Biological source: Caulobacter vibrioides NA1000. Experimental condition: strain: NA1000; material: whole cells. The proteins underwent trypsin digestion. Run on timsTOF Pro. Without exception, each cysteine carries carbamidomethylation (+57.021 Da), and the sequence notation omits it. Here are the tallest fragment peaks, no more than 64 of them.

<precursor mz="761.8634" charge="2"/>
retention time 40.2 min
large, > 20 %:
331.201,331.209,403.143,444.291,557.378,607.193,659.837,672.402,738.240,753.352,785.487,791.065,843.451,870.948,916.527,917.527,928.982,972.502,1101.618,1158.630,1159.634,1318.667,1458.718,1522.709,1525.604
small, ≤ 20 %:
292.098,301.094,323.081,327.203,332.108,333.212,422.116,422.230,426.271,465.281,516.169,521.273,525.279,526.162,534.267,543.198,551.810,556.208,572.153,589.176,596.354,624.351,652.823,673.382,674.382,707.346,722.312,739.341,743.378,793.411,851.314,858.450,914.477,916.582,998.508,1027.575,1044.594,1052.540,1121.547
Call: GM[Oxidation]CGGQMIDLLGVR
ID confidence: 0.99
Could also be: -
Modified residues: oxidation on M2
Molecular formula: C61H107N19O20S3
Calculated monoisotopic mass: 1521.7102 Da
Share of listed intensity explained: 59%
Protein match: Dimethylallyltransferase/geranyltranstransferase (CCNA_02150, A0A0H3C9P5)
Measured neutral mass: 1521.712 Da
Stretches of unproven order: G1-M2, G12-R14
Peak identities: [(301.094, "b3-CH4SO"), (331.209, "y3"), (422.116, "b4"), (444.291, "y4"), (543.198, "b6-CH4SO"), (557.378, "y5"), (589.176, "b6-H2O"), (607.193, "b6"), (659.837, "y12++"), (672.402, "y6"), (738.240, "b7"), (753.352, "prec-NH3++"), (785.487, "y7"), (851.314, "b8"), (916.527, "y8"), (917.527, "y8 13C"), (1027.575, "y9-NH3"), (1044.594, "y9"), (1101.618, "y10"), (1158.630, "y11"), (1159.634, "y11 13C"), (1318.667, "y12"), (1522.709, "prec")]